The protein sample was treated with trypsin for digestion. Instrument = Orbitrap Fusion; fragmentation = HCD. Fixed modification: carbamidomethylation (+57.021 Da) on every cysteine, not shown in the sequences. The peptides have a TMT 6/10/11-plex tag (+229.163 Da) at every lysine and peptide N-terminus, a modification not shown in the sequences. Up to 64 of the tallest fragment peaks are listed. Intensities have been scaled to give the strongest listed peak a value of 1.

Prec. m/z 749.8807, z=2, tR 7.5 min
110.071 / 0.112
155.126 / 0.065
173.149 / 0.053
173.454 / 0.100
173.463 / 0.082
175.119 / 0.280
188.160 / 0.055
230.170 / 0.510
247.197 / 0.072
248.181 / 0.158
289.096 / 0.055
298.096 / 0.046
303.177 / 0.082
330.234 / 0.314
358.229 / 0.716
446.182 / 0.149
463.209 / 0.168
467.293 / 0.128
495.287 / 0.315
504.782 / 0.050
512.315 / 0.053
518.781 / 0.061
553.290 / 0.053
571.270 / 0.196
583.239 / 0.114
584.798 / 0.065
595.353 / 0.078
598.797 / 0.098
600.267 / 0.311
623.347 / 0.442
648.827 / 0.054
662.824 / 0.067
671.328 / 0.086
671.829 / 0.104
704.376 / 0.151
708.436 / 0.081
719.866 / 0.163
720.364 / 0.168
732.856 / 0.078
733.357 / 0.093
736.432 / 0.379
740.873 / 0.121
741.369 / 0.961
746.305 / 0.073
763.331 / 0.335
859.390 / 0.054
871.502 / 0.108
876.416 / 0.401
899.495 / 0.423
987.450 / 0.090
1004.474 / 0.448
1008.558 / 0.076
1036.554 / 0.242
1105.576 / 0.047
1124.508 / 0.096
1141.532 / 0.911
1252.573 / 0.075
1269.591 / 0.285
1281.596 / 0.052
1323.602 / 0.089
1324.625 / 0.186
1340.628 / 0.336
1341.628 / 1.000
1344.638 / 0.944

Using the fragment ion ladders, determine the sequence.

A precursor at m/z 749.8807 with charge 2+ means a neutral mass of 1497.747 Da.

The y-ion series, read from the C-terminus, with a start of 19.018 (water plus a proton):
y1 175.119: +156.101 = R
y2 303.177: +128.058 = Q
y3 463.209: +160.032 = C(+57.02)
y4 600.267: +137.058 = H
y5 763.331: +163.064 = Y
y6 876.416: +113.085 = L/I
y7 1004.474: +128.058 = Q
y8 1141.532: +137.058 = H
Gap between the last y ion and the whole peptide (MH+): 357.22 = Q with the terminal +229.16

b ions, from the N-terminus, starting at a proton (1.007):
b1 358.229: +357.222 = Q with the terminal +229.16
b2 495.287: +137.058 = H
b3 623.347: +128.060 = Q
b4 736.432: +113.085 = L/I
b5 899.495: +163.063 = Y
b6 1036.554: +137.059 = H
Step from the final b ion to the whole peptide (MH+ - H2O): 444.19 = a gap, left open

For the matched peptide, QHQLYHCQR, the calculated mass is 1497.746 Da. Note that the steps do not separate L from I.

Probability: 99%
Interpreted peaks:
- 110.071: H immonium
- 175.119: y1
- 230.170: cleaved tag
- 289.096: internal CQ
- 298.096: internal HC
- 303.177: y2
- 330.234: a1
- 358.229: b1
- 446.182: y3-NH3
- 463.209: y3
- 467.293: a2
- 495.287: b2
- 518.781: b6^2+
- 571.270: y8^2+
- 583.239: y4-NH3
- 595.353: a3
- 598.797: b7^2+
- 600.267: y4
- 623.347: b3
- 662.824: b8^2+
- 708.436: a4
- 736.432: b4
- 740.873: precursor-H2O^2+
- 741.369: precursor-NH3^2+
- 746.305: y5-NH3
- 763.331: y5
- 859.390: y6-NH3
- 871.502: a5
- 876.416: y6
- 899.495: b5
- 987.450: y7-NH3
- 1004.474: y7
- 1008.558: a6
- 1036.554: b6
- 1124.508: y8-NH3
- 1141.532: y8